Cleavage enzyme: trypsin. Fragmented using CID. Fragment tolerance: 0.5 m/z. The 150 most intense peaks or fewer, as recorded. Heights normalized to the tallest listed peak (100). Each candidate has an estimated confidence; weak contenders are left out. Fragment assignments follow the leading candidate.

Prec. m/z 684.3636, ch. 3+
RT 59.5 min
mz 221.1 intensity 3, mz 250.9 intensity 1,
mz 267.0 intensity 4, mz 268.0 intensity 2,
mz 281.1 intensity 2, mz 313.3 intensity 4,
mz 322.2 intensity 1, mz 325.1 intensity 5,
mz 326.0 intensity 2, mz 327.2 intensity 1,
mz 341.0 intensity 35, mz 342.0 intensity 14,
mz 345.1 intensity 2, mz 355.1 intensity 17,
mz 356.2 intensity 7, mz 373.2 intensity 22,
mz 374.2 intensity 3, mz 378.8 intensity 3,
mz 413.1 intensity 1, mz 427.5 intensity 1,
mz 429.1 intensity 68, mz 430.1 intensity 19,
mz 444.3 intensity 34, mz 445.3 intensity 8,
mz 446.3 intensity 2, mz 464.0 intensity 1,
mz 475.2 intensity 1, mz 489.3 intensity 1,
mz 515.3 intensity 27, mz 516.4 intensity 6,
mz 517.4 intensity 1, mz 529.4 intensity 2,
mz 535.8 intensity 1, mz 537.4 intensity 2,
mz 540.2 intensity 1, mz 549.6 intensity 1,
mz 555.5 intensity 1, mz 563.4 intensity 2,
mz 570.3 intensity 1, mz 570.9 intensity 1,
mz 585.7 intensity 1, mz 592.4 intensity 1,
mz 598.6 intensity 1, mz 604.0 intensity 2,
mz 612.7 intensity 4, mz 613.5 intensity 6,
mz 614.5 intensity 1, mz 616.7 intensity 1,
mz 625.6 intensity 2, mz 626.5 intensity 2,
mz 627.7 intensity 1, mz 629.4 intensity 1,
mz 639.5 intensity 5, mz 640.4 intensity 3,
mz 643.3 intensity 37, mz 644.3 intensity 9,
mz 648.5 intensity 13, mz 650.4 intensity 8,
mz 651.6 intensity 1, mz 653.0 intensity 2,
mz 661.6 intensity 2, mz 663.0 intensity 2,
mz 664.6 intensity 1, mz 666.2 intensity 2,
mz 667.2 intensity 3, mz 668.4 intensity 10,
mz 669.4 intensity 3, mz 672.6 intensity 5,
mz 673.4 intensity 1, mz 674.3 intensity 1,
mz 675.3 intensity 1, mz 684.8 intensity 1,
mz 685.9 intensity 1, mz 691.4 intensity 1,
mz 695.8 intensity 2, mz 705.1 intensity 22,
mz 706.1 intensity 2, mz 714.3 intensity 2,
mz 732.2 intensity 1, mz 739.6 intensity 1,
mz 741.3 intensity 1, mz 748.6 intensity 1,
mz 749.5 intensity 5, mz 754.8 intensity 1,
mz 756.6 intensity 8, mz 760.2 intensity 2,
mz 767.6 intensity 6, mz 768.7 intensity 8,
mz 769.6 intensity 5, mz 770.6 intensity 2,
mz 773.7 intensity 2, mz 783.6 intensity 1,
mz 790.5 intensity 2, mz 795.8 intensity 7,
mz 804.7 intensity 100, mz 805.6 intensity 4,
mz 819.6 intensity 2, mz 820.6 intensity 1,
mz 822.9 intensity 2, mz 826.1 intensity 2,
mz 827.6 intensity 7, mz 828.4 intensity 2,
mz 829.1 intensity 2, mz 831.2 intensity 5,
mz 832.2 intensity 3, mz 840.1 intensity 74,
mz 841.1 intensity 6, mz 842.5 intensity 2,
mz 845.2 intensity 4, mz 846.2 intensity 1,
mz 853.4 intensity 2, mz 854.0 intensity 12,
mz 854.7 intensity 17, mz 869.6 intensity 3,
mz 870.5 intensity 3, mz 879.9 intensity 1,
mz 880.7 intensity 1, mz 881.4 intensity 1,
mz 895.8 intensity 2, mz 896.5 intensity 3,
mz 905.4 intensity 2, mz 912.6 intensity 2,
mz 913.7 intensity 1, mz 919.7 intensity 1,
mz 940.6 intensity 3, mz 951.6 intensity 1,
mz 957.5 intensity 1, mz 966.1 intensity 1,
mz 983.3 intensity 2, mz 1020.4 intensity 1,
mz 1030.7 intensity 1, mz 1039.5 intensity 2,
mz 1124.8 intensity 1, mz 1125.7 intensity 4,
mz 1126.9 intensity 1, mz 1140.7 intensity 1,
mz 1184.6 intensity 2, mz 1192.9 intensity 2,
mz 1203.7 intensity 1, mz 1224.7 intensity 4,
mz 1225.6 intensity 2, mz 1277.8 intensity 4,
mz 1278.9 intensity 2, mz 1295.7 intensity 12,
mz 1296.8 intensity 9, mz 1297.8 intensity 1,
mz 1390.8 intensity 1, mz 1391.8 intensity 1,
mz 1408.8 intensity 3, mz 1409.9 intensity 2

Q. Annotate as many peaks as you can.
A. y3+ +PTR = 373.2 | y4+ +A = 444.3 | y5+ +A = 515.3 | y7++ +IQ = 378.8 | y8+ +A = 827.6 | y16++ = 854.0 | b4+ = 345.1 | b7+ +PLI = 668.4 | b8+ +V = 767.6 | b12+ = 1224.7 | b13+ +A = 1295.7 | b13++ = 648.5 | b14+ +I = 1408.8 | b14++ = 705.1 | b15++ +Q = 768.7 | b16++ +A = 804.7 | b17++ +A = 840.1 | b7-H2O+ = 650.4 | y6+ or y12++ = 643.3 | y3+ iso1 = 374.2 | y4+ iso1 = 445.3 | y5+ iso1 = 516.4 | b7-H2O+ iso1 = 651.6 | b7+ iso1 = 669.4 | y8+ iso1 = 828.4 | b12+ iso1 = 1225.6 | b13+ iso1 = 1296.8 | b14+ iso1 = 1409.9

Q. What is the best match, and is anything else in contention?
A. ADGTPLIVNDEVAIQAAPTR
Reliability: confident
Other contenders: none close

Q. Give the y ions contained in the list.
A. y3, y4, y5, y7, y8 and y16.